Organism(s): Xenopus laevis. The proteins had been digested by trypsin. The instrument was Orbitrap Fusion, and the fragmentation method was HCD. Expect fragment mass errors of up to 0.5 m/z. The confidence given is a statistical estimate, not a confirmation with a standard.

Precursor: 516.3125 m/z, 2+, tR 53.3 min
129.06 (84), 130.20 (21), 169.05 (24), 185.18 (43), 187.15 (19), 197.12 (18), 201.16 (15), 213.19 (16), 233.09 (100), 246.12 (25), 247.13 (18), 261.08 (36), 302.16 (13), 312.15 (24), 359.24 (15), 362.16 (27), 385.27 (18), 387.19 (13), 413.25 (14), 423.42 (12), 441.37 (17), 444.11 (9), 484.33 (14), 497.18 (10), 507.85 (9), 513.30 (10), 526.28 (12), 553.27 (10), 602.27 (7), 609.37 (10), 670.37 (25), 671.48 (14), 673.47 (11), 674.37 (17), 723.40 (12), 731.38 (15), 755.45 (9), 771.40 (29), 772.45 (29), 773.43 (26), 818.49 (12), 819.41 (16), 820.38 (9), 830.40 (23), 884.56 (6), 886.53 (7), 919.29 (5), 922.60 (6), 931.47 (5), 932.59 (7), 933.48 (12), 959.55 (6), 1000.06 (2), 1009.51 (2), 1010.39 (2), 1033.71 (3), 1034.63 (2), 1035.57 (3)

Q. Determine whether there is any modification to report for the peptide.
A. Yes. The peptide carries the following: oxidation on M1.

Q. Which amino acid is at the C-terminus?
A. Valine, V.

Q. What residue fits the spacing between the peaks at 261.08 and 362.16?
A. Spacing 101.08 -> threonine (T), residue mass 101.05.

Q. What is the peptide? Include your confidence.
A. M[Oxidation]ITPTIIKV
Certainty: fairly confident, 95%

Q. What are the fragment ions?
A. {"233.09": "a2", "246.12": "y2", "261.08": "b2", "359.24": "y3", "362.16": "b3", "670.37": "y6", "671.48": "y6 isotope", "771.40": "y7", "884.56": "y8", "886.53": "a8"}

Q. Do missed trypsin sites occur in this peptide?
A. Count: 1. Location: after K8.

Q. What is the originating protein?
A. Guanidinoacetate N-methyltransferase B (gamt-b, Q5HZ68), residues 225 to 233; number of other genes with the same peptide: 1.